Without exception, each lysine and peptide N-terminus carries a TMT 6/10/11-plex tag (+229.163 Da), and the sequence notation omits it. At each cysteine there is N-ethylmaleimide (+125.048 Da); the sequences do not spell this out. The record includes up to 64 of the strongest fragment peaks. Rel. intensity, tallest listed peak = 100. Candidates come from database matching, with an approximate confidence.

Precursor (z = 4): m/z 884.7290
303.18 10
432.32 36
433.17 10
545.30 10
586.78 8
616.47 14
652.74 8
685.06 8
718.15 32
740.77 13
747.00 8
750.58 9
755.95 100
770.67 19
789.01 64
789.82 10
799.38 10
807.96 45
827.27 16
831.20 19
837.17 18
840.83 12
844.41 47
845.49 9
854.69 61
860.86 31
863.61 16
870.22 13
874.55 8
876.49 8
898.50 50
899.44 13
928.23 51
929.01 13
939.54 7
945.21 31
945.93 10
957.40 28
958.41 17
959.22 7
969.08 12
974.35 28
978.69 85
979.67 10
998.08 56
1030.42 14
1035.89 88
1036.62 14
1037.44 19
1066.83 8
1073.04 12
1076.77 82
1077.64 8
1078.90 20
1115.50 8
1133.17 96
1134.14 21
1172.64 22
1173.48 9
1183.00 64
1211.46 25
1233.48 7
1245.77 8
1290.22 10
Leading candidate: ELLTEFGYKGEETPVIVGSALCALEQR [0.99]
PTMs: only the fixed ones
Molecular formula: C153[13C]8H257N35[15N]2O49S
Error: +5.2 ppm
Bond coverage: 14 of 26
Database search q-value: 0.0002
Organism: Mus musculus
Measured neutral mass: 3534.887 Da
Stretches of unproven order: E1-K9, G10-E11, P14-V15, S19-A20, Q26-R27
Fragment assignments:
- 303.18: y2
- 432.32: y3
- 545.30: y4
- 616.47: y5
- 844.41: y6
- 957.40: y7
- 1115.50: y9
- 1172.64: y10
- 586.78: y10^2
- 770.67: b9^2
- 863.61: b11^2
- 928.23: b12^2
- 978.69: b13^2
- 1076.77: b15^2
- 1133.17: b16^2
- 1183.00: b17^2
- 1211.46: b18^2
- 1290.22: b20^2
- 939.54: y7-H2O
- 1245.77: b19-H2O^2
- 433.17: y3+i
- 845.49: y6+i
- 958.41: y7+i
- 1173.48: y10+i

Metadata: Sample from Mus musculus. The study developed a mass spectrometric method to detect selenium incorporated into proteins in place of sulfur, focusing on thermogenic adipose tissue in mice. It examined facultative selenocysteine incorporation at cysteine sites such as UCP1 C253 and the effect of dietary selenium supplementation. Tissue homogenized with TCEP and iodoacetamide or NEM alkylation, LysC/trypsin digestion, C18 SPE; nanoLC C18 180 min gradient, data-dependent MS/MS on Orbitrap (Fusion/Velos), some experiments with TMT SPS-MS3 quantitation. Proteins were cut into peptides with trypsin. Fragmentation was carried out by CID, with LTQ Orbitrap Velos as the instrument. Fragment tolerance: 0.5 m/z.